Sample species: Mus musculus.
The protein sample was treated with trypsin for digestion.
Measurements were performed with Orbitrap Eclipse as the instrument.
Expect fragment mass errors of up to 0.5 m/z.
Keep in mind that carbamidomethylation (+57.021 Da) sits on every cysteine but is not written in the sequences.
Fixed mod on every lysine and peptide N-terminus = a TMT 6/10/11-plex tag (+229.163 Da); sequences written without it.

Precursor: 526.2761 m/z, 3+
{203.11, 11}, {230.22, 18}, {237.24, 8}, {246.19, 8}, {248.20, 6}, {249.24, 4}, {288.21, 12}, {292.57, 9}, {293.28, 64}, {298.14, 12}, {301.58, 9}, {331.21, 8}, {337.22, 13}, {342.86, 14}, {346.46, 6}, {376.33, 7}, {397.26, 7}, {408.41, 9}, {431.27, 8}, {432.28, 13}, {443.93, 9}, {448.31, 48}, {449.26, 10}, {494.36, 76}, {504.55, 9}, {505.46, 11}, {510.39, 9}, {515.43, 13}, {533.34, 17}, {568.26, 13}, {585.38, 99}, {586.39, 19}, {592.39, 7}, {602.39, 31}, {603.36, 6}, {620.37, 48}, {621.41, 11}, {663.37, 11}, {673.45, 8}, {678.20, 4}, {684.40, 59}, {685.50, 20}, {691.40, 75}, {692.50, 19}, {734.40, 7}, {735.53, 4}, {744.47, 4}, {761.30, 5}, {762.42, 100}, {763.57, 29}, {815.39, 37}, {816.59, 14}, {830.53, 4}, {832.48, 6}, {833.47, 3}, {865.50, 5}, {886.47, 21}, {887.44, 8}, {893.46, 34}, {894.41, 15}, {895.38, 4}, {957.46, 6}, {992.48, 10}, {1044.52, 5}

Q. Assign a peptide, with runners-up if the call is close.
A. {"TTTSAAMVHCLR": "99%"}

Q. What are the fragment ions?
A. y2 288.21, y4++ 293.28, b1 331.21, y5++ or y9-H2O+++ 342.86, y6++ 408.41, y3-NH3 431.27, b2 432.28, y7++ 443.93, y3 448.31, y3 13C 449.26, b3 533.34, y4-NH3 568.26, y4 585.38, y4 13C 586.39, a4 592.39, b4-H2O 602.39, b4-H2O 13C 603.36, b4 620.37, b4 13C 621.41, a5 663.37, b5-H2O 673.45, y5 684.40, y5 13C 685.50, b5 691.40, b5 13C 692.50, b6-H2O 744.47, b6 762.42, b6 13C 763.57, y6 815.39, y6 13C 816.59, y7 886.47, y7 13C 887.44, b7 893.46, b7 13C 894.41, y8 957.46, b8 992.48, y9 1044.52

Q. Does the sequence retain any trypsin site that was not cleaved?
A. None present.

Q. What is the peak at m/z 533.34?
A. The ion at m/z 533.34 is b3, corresponding to the first 3 residues (TTT), charge 1+.